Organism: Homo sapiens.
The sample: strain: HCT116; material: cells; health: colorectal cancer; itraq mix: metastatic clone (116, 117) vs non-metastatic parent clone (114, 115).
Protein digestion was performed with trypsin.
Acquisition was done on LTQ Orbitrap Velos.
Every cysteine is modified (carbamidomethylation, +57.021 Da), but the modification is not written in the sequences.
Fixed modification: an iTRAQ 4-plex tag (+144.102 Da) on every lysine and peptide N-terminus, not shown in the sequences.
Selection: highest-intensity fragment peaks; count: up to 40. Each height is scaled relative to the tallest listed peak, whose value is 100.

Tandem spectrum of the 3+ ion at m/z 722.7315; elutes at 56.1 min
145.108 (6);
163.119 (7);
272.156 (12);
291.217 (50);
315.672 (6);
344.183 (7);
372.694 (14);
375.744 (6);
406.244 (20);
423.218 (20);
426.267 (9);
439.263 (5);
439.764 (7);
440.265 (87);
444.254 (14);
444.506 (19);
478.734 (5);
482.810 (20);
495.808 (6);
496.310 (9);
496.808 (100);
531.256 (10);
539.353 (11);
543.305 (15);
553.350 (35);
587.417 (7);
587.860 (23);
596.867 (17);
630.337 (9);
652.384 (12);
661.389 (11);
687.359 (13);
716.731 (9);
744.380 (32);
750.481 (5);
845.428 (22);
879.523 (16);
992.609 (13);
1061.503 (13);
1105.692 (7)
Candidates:
* GLKYELISETGGSHDK	high, 99%
Modified residues: only the fixed ones | Molecular formula: C87[13C]9H156N23[15N]3O30 | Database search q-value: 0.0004
Fragment annotation: 496.808 -> b6^2+, 440.265 -> b5^2+, 291.217 -> y1, 553.350 -> b7^2+, 744.380 -> y6, 587.860 -> b8-H2O^2+, 845.428 -> y7, 406.244 -> y2, 423.218 -> y7^2+, 596.867 -> b8^2+, 879.523 -> b5, 543.305 -> y3, 372.694 -> y6^2+, 992.609 -> b6, 687.359 -> y5, 1061.503 -> y9, 272.156 -> y3^2+, 652.384 -> b9-H2O^2+, 661.389 -> b9^2+, 531.256 -> y9^2+, 716.731 -> p-H2O^3+, 630.337 -> y4, 1105.692 -> b7, 587.417 -> b3, 344.183 -> y5^2+, 315.672 -> y4^2+, 145.108 -> tag ion, 375.744 -> b4^2+, 750.481 -> b4, 478.734 -> y8-H2O^2+